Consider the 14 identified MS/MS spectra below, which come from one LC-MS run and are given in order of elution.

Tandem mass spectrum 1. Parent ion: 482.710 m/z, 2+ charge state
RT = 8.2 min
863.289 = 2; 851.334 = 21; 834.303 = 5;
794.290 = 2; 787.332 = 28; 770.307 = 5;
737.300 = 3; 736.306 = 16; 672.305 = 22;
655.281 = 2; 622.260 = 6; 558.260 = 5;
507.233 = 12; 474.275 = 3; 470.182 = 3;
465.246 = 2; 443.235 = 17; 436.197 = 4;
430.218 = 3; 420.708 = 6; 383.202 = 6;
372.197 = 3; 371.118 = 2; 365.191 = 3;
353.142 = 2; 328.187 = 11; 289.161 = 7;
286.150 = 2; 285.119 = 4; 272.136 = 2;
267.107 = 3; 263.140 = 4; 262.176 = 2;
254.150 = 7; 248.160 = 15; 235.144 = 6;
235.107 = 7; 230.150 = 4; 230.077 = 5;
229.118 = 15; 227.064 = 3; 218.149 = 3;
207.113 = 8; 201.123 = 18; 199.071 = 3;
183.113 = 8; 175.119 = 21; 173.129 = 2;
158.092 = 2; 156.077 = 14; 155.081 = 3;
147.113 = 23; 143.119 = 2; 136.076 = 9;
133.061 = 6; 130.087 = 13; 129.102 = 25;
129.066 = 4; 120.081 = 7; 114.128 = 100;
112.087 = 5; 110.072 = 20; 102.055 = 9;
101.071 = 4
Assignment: IDNDAM[Oxidation]NR
Probability correct: 99%
Calculated monoisotopic mass: 963.4080 Da | Precursor neutral mass: 963.405 Da | Order taken from the database: none
Peaks accounted for:
imm. R-NH3 112.087
y1-NH3 158.092
y1 175.119
a2 201.123
b2 229.118
y2-NH3 272.136
y2 289.161
y3-CH4SO 372.197
y3 436.197
y4-CH4SO 443.235
y4 507.233
y5-CH4SO 558.260
y5 622.260
y6-CH4SO 672.305
y6 736.306
y7-CH4SO 787.332
y7-NH3 834.303
y7 851.334

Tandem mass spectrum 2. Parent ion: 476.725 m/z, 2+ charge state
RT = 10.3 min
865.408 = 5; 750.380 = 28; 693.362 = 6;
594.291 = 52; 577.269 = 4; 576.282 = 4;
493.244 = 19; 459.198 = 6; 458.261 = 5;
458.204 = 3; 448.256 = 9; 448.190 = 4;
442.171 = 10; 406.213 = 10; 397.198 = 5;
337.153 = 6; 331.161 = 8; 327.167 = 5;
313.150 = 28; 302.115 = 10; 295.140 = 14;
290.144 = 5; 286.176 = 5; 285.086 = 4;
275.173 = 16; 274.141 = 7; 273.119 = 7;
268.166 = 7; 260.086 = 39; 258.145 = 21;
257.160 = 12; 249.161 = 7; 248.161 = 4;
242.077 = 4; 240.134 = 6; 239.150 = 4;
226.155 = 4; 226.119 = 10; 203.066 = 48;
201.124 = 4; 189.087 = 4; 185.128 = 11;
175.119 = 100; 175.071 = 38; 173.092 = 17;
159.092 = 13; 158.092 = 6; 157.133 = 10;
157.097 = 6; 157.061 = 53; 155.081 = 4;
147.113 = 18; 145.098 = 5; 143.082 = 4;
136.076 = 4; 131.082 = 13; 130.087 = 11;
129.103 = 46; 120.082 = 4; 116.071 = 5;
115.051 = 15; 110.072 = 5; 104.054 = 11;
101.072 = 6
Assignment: SDGVTSMQK
Probability correct: 99%
Calculated monoisotopic mass: 951.4331 Da | Precursor neutral mass: 951.435 Da | Order taken from the database: none
Peaks accounted for:
imm. Q 101.072
imm. M 104.054
y1-H2O 129.103
y1-NH3 130.087
y1 147.113
a2 175.071
b2 203.066
b3-H2O 242.077
y2-H2O 257.160
y2-NH3 258.145
b3 260.086
y2 275.173
y3 406.213
int TSMQ 448.190
y4 493.244
y5-H2O 576.282
y5-NH3 577.269
y5 594.291
y6 693.362
y7 750.380
y8 865.408

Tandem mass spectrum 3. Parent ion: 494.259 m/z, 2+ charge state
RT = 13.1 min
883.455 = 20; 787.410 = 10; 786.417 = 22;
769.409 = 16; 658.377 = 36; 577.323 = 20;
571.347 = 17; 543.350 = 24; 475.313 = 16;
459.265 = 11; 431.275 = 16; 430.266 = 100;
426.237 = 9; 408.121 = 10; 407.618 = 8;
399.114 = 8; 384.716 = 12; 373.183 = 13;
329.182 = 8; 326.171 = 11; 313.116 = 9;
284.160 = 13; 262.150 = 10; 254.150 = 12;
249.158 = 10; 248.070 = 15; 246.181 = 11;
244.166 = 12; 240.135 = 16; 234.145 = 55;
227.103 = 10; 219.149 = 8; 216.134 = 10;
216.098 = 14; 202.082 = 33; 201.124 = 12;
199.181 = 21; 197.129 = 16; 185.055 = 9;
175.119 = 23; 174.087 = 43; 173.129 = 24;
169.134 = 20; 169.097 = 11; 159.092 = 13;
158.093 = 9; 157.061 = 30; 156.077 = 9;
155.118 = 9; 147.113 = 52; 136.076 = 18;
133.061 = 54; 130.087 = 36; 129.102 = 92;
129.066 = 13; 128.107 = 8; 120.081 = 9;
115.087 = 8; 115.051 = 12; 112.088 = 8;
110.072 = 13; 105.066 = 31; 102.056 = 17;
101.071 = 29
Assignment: NSQDLPVSK
Probability correct: 99%
Calculated monoisotopic mass: 986.5033 Da | Precursor neutral mass: 986.503 Da | Order taken from the database: N1-S2, P6-V7
Peaks accounted for:
imm. Q 101.071
y1-H2O 129.102
y1-NH3 130.087
y1 147.113
a2 174.087
b2-NH3 185.055
b2 202.082
y2-H2O 216.134
y2 234.145
int PVS 284.160
b3-NH3 313.116
int DLP 326.171
y7-H2O^2+ 384.716
y4 430.266
y5 543.350
y6 658.377
y7-NH3 769.409

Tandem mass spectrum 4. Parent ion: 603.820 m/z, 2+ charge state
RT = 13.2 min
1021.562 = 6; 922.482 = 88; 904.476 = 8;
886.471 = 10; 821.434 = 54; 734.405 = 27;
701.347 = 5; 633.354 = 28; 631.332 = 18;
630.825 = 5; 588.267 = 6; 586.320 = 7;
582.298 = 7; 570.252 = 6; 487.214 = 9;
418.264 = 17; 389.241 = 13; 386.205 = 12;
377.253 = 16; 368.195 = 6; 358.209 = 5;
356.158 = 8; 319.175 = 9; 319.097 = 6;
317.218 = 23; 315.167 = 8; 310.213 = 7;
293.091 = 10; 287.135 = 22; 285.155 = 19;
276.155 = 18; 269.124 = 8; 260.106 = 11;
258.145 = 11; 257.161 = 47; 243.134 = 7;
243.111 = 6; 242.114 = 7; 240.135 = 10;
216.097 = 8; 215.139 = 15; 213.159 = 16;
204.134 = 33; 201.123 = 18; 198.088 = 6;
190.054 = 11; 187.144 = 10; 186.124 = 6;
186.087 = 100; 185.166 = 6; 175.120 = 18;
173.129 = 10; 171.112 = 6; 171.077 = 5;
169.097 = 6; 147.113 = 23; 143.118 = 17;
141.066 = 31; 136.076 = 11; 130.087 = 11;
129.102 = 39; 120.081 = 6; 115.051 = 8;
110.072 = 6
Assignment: GGAVTSTGSATIGK
Probability correct: 99%
Calculated monoisotopic mass: 1205.6252 Da | Precursor neutral mass: 1205.625 Da | Order taken from the database: G8-A10
Peaks accounted for:
b2 115.051
y1-H2O 129.102
y1-NH3 130.087
int AV-CO 143.118
y1 147.113
int AV 171.112
int VT-CO 173.129
b3 186.087
y2-H2O 186.124
int TI-CO 187.144
int GSA-H2O 198.088
int VT 201.123
y2 204.134
int TI 215.139
int GSA 216.097
a4 257.161
b4 285.155
y3 317.218
a5 358.209
b5-H2O 368.195
b5 386.205
y4 418.264
y7 633.354
y8 734.405
y9 821.434
y10-H2O 904.476
y10 922.482
y11 1021.562

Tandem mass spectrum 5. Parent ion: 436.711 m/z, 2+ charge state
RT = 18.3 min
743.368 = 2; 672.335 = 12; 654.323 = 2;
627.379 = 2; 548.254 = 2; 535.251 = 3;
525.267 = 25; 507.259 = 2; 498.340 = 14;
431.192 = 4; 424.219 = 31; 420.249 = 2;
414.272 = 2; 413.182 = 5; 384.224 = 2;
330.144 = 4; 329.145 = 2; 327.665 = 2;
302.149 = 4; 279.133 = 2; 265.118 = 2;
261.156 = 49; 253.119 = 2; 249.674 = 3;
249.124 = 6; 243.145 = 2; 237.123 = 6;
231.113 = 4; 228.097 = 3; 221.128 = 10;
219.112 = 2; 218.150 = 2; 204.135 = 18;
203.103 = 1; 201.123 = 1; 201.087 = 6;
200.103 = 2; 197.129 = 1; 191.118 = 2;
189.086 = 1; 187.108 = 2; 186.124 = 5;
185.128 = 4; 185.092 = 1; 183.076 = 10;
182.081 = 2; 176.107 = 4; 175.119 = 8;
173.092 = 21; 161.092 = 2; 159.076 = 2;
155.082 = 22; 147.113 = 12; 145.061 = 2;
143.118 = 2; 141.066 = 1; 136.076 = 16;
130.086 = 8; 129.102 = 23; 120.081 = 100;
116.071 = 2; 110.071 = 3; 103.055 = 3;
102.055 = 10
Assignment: EAFTYGGK
Probability correct: 99%
Calculated monoisotopic mass: 871.4076 Da | Precursor neutral mass: 871.407 Da | Order taken from the database: none
Peaks accounted for:
a1 102.055
imm. F 120.081
y1-H2O 129.102
y1-NH3 130.086
imm. Y 136.076
y1 147.113
a2 173.092
b2-H2O 183.076
y2-H2O 186.124
y2-NH3 187.108
int AF-CO 191.118
b2 201.087
y2 204.135
int AF 219.112
int FT-CO 221.128
int FT-H2O 231.113
int TY-CO 237.123
y3-H2O 243.145
int FT 249.124
y3 261.156
int TY 265.118
y6-H2O^2+ 327.665
b3-H2O 330.144
y4 424.219
b4-H2O 431.192
y5-H2O 507.259
y5 525.267
y6-H2O 654.323
y6 672.335
y7 743.368

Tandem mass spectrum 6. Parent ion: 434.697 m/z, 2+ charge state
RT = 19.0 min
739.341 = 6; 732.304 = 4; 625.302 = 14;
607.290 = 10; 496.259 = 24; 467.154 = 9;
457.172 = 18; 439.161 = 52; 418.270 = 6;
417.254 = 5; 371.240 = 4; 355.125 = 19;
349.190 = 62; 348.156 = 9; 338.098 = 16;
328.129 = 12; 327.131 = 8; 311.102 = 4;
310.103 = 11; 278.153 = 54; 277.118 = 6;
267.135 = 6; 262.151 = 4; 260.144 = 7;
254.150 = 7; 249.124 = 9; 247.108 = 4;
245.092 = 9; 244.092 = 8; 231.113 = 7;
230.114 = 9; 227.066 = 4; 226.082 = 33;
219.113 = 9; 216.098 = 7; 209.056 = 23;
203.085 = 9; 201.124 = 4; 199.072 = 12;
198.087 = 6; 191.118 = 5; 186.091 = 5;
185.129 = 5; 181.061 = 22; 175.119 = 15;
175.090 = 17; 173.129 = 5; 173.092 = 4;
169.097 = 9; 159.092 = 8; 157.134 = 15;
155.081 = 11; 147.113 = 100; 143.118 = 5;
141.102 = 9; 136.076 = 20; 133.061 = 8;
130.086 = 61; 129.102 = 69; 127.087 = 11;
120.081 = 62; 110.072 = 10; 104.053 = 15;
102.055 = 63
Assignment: ENEFAMK
Probability correct: 99%
Calculated monoisotopic mass: 867.3797 Da | Precursor neutral mass: 867.379 Da | Order taken from the database: none
Peaks accounted for:
a1 102.055
imm. M 104.053
imm. F 120.081
y1-H2O 129.102
y1-NH3 130.086
y1 147.113
int AM-CO 175.090
int FA-CO 191.118
int AM 203.085
a2 216.098
int FA 219.113
b2-H2O 226.082
b2-NH3 227.066
b2 244.092
int EF-CO 249.124
y2-H2O 260.144
int EF 277.118
y2 278.153
int EFA 348.156
y3 349.190
b3-H2O 355.125
y4 496.259
y5-H2O 607.290
y5 625.302
y6 739.341

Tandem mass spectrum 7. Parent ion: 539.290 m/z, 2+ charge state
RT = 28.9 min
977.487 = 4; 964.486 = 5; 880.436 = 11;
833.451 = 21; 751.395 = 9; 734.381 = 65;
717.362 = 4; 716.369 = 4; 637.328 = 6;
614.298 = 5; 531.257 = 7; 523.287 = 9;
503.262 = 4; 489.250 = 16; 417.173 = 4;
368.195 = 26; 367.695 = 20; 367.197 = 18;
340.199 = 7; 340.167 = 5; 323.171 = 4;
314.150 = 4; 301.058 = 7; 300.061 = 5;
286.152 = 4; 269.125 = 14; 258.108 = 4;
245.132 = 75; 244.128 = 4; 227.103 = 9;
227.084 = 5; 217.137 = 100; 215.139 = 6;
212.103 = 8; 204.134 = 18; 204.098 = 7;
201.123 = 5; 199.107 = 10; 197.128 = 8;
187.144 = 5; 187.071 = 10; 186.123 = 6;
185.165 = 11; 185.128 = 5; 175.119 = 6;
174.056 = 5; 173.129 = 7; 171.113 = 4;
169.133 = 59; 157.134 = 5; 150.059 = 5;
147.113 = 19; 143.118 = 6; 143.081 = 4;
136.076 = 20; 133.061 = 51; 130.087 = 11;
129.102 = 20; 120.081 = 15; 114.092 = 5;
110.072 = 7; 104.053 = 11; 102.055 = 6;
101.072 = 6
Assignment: IMVPNGVYGK
Probability correct: 99%
Calculated monoisotopic mass: 1076.5689 Da | Precursor neutral mass: 1076.565 Da | Order taken from the database: G6-V7
Peaks accounted for:
imm. M 104.053
y1-H2O 129.102
y1-NH3 130.087
imm. Y 136.076
y1 147.113
int VP-CO 169.133
y2-H2O 186.123
int VP 197.128
y2 204.134
int PN 212.103
a2 217.137
b2 245.132
int PNG 269.125
y3 367.197
y7^2+ 367.695
int VPNG 368.195
y5 523.287
int PNGVY 531.257
y6 637.328
y7-NH3 717.362
y7 734.381
y8 833.451
y9 964.486

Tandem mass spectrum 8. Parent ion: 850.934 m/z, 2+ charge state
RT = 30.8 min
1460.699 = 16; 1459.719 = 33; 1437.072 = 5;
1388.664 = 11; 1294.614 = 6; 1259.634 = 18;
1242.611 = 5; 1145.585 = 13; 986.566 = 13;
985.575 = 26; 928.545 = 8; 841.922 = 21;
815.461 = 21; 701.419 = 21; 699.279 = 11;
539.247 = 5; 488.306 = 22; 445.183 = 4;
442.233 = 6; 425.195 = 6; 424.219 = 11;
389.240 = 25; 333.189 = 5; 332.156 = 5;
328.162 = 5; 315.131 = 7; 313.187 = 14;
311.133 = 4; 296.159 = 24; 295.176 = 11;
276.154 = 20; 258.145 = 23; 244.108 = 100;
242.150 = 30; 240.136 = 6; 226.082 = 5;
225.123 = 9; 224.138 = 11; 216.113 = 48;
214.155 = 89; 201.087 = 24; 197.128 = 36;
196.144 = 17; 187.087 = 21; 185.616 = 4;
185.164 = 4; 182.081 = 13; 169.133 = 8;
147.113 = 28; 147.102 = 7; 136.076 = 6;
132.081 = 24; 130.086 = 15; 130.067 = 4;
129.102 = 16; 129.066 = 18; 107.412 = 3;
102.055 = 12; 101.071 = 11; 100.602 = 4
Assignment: QIAENC[Carbamidomethyl]GLNGGVVLEK
Probability correct: 99%
Calculated monoisotopic mass: 1699.8563 Da | Precursor neutral mass: 1699.853 Da | Order taken from the database: Q1-I2, G10-V12
Peaks accounted for:
a1 101.071
imm. E 102.055
y1-H2O 129.102
y1-NH3 130.086
y1 147.113
int AE 201.087
a2 214.155
b2-H2O 224.138
b2-NH3 225.123
b2 242.150
y2-H2O 258.145
y2 276.154
b3-H2O 295.176
b3-NH3 296.159
b3 313.187
int AEN 315.131
int NGGV 328.162
y3 389.240
b4-H2O 424.219
b4-NH3 425.195
b4 442.233
int NC[Carbamidomethyl]GL 445.183
y4 488.306
b5-NH3 539.247
b6-NH3 699.279
y7 701.419
y8 815.461
prec-H2O^2+ 841.922
y9 928.545
y10 985.575
y11 1145.585
y12-NH3 1242.611
y12 1259.634
b13-H2O 1294.614
y13 1388.664
y14 1459.719

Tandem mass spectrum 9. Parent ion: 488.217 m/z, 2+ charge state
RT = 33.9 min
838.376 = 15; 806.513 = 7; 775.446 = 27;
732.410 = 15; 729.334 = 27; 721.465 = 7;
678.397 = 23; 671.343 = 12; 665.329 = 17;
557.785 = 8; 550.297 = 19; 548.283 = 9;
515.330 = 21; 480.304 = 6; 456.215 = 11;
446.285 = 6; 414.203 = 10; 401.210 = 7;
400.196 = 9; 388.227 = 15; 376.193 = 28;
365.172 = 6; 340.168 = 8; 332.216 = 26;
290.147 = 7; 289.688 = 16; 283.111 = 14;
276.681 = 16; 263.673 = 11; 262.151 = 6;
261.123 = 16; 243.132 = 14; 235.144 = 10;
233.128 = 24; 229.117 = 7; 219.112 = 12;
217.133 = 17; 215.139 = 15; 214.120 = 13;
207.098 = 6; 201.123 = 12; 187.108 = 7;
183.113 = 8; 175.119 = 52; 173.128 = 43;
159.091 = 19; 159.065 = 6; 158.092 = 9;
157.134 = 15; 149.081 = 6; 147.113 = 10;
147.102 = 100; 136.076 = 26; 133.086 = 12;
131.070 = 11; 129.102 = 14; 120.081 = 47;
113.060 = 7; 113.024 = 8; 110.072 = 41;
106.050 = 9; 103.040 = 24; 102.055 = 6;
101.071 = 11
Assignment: M[Oxidation]YDFLDR
Probability correct: 98%
Calculated monoisotopic mass: 974.4168 Da | Precursor neutral mass: 974.419 Da | Order taken from the database: M1-Y2, F4-L5
Peaks accounted for:
imm. F 120.081
imm. Y 136.076
y1-NH3 158.092
y1 175.119
a2 283.111
y2 290.147
prec-CH4SO^2+ 456.215
y4 550.297
y5 665.329

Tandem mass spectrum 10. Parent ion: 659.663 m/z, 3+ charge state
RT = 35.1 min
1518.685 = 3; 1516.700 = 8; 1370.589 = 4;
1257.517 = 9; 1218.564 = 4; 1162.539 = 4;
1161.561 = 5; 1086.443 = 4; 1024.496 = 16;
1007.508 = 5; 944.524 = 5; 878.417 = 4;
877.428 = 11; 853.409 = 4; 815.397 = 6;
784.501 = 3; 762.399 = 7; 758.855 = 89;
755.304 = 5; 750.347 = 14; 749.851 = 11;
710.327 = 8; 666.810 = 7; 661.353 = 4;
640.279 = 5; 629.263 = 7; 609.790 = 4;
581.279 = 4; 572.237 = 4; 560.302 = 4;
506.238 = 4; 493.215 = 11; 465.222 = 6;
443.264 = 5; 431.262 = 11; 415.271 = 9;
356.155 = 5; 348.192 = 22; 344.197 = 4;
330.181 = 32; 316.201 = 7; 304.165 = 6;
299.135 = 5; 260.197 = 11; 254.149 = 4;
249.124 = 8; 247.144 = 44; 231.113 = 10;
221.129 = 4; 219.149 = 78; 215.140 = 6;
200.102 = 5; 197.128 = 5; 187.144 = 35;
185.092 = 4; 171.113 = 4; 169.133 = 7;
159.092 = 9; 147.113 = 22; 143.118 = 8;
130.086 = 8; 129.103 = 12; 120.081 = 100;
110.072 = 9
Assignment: VFTIPSNGHFDTTEGNIK
Probability correct: 99%
Calculated monoisotopic mass: 1975.9640 Da | Precursor neutral mass: 1975.967 Da | Order taken from the database: V1-F2, G15-N16
Peaks accounted for:
imm. H 110.072
imm. F 120.081
y1-H2O 129.103
y1-NH3 130.086
y1 147.113
int PS 185.092
int TI-CO 187.144
int TI-H2O 197.128
int TI 215.140
a2 219.149
int FT-CO 221.129
int FT-H2O 231.113
b2 247.144
int FT 249.124
y2 260.197
int PSN 299.135
b3-H2O 330.181
b3 348.192
int PSNG 356.155
y4 431.262
b4-H2O 443.264
int PSNGH 493.215
y5 560.302
y10^2+ 581.279
y11^2+ 609.790
int PSNGHF 640.279
y6 661.353
y12^2+ 666.810
y13^2+ 710.327
y14-H2O^2+ 749.851
y14-NH3^2+ 750.347
y14^2+ 758.855
y7 762.399
y15^2+ 815.397
y8 877.428
y9 1024.496
y10 1161.561
y11 1218.564
y14 1516.700

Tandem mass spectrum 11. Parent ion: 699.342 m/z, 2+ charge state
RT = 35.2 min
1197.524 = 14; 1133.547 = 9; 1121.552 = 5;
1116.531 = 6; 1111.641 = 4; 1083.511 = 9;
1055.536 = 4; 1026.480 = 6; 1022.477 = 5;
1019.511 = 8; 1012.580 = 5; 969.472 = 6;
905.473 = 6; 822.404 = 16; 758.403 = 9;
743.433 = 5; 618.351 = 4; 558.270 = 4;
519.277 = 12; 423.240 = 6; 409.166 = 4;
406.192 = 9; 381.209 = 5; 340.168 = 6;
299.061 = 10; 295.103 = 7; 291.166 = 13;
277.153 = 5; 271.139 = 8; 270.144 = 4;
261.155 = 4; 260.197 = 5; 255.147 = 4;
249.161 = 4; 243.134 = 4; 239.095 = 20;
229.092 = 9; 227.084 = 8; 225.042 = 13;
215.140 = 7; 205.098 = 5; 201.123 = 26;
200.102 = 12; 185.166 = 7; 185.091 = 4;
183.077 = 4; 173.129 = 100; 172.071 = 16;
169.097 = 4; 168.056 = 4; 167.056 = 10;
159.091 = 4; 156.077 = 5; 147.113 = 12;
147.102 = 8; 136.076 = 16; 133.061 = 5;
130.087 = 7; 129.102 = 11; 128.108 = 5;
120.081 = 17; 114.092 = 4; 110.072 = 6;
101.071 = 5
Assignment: SINGGFGM[Oxidation]VLDGSK
Probability correct: 99%
Calculated monoisotopic mass: 1396.6657 Da | Precursor neutral mass: 1396.669 Da | Order taken from the database: S1-I2, G7-M8, G12-S13
Peaks accounted for:
imm. F 120.081
y1-H2O 129.102
y1-NH3 130.087
y1 147.113
int NG 172.071
a2 173.129
b2 201.123
int GF 205.098
int NGG 229.092
y3 291.166
y4 406.192
y5 519.277
b6-H2O 558.270
y6 618.351
y8-CH4SO 758.403
y8 822.404
y9-CH4SO 905.473
y9 969.472
y11-CH4SO 1019.511
y10 1026.480
y11 1083.511

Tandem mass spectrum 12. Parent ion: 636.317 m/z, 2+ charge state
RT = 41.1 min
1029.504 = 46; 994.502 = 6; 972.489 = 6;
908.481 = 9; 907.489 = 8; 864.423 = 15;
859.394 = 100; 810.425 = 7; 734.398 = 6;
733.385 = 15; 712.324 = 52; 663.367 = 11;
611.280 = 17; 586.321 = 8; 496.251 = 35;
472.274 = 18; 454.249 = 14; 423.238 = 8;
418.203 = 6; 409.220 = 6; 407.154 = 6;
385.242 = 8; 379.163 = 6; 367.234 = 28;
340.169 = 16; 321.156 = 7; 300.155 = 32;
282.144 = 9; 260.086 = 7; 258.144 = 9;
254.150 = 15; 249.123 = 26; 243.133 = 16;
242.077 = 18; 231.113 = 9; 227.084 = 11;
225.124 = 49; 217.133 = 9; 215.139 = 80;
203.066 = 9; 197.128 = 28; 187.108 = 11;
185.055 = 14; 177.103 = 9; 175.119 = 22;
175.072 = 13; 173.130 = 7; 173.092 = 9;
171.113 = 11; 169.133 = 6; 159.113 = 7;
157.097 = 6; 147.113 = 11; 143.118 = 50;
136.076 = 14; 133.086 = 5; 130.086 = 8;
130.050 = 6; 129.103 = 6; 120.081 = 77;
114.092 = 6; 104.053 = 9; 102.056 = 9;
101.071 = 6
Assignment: ELGIFTDSAYR
Probability correct: 99%
Calculated monoisotopic mass: 1270.6194 Da | Precursor neutral mass: 1270.619 Da | Order taken from the database: E1-L2, A9-Y10
Peaks accounted for:
a1 102.056
imm. F 120.081
imm. Y 136.076
int LG-CO 143.118
int LG 171.113
y1 175.119
a2 215.139
b2-H2O 225.124
int FT-H2O 231.113
b2 243.133
int FT 249.123
b3-H2O 282.144
b3 300.155
y2-NH3 321.156
y3 409.220
y4 496.251
y5 611.280
y6 712.324
y7 859.394
y8 972.489
y9 1029.504
Further peaks fit a co-eluting peptide: DSGFMFNPVEK, 2+, precursor 635.79. Ions: y1 147.113, b2 203.066, b3 260.086, b4 407.154, y4 472.274, y5 586.321, y6 733.385, y7 864.423

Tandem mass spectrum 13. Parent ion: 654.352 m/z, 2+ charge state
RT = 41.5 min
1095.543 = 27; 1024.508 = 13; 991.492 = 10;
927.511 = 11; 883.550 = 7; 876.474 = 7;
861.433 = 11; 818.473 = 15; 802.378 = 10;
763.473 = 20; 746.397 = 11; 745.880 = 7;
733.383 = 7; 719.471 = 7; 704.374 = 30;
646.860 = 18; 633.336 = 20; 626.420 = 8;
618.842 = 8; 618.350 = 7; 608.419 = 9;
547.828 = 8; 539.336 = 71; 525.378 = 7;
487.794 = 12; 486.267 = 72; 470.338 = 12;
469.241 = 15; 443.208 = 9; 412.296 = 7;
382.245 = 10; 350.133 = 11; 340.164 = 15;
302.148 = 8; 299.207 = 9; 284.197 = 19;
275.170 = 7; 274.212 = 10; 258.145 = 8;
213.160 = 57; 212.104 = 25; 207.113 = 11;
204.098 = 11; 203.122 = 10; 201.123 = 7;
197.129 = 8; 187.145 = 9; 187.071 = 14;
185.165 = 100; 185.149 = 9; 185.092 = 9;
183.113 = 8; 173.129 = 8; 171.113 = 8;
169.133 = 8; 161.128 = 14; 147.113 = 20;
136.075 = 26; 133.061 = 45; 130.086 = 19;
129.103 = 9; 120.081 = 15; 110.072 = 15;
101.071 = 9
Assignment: VIAYDLFPNQK
Probability correct: 99%
Calculated monoisotopic mass: 1306.6921 Da | Precursor neutral mass: 1306.689 Da | Order taken from the database: V1-I2, Y4-L6, P8-N9
Peaks accounted for:
imm. Q 101.071
imm. F 120.081
y1-H2O 129.103
y1-NH3 130.086
imm. Y 136.075
y1 147.113
a2 185.165
int PN 212.104
b2 213.160
y2-NH3 258.145
y2 275.170
b3 284.197
int PNQ 340.164
int AYD 350.133
y4-NH3 469.241
y4 486.267
y5 633.336
y8 1024.508
y9 1095.543

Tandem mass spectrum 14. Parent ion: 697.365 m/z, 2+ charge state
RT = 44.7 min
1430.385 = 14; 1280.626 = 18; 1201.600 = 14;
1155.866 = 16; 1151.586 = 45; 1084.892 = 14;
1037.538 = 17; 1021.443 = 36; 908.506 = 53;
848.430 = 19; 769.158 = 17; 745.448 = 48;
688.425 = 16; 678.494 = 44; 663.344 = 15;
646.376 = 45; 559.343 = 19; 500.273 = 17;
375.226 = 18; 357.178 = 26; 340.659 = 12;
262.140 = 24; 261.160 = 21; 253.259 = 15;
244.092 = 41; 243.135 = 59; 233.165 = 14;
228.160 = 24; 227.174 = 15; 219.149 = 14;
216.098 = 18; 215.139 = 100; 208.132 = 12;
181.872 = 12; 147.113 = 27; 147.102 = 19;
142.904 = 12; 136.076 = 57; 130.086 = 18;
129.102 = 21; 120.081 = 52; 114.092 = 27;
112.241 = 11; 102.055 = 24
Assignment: IENEYVSALLDK
Probability correct: 99%
Calculated monoisotopic mass: 1392.7137 Da | Precursor neutral mass: 1392.715 Da | Order taken from the database: A8-L9
Peaks accounted for:
imm. E 102.055
y1-H2O 129.102
y1-NH3 130.086
imm. Y 136.076
y1 147.113
a2 215.139
int EN-CO 216.098
int LL 227.174
b2 243.135
int EN 244.092
y2 262.140
b3 357.178
y3 375.226
y5 559.343
y6 646.376
y7 745.448
y8 908.506
y9 1037.538
y10 1151.586
y11 1280.626

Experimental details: Proteins were digested with trypsin. Tandem mass spectra were obtained on Q Exactive HF by means of HCD fragmentation.